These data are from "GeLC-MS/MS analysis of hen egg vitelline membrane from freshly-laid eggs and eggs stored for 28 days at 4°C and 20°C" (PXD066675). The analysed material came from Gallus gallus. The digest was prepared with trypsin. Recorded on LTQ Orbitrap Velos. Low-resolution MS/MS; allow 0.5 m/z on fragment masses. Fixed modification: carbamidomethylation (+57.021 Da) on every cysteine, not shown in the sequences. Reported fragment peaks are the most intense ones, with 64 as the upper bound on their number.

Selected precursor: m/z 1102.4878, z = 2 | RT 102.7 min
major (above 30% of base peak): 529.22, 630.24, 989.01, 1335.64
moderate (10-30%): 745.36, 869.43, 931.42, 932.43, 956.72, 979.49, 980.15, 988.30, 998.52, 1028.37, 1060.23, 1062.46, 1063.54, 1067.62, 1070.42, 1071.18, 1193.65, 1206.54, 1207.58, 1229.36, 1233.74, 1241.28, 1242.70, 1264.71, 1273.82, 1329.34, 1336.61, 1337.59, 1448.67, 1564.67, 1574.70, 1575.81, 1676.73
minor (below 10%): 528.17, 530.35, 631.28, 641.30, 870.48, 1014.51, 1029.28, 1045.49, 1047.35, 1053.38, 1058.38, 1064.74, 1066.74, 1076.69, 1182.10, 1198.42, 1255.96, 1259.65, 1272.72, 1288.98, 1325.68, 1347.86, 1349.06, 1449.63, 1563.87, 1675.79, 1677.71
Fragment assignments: y10 1335.64, y4 529.22, y5 630.24, y10 iso1 1336.61, y11 1448.67, y6 745.36, y9 1206.54, b8 869.43, y7 931.42, b13 1574.70, b13 iso1 1575.81, b9 998.52, y13 1676.73, y7 iso1 932.43, b6 641.30, y4 iso1 530.35, b5 528.17, y11 iso1 1449.63, b14 1675.79, y13 iso1 1677.71, b8 iso1 870.48, y5 iso1 631.28
Top candidate: LDPDSLDIEQM[Oxidation]WDTPCPR, probability 0.99
Elemental formula: C93H142N24O34S2; Share of listed intensity explained: 37%; Bond coverage: 9 of 17; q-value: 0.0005; Protein: Olfactomedin-like protein 3 (OLFML3, Q25C36); Position in protein: 288-305; Neutral mass: 2202.961 Da; Stretches of unproven order: L1-S5, Q10-M11, P15-R18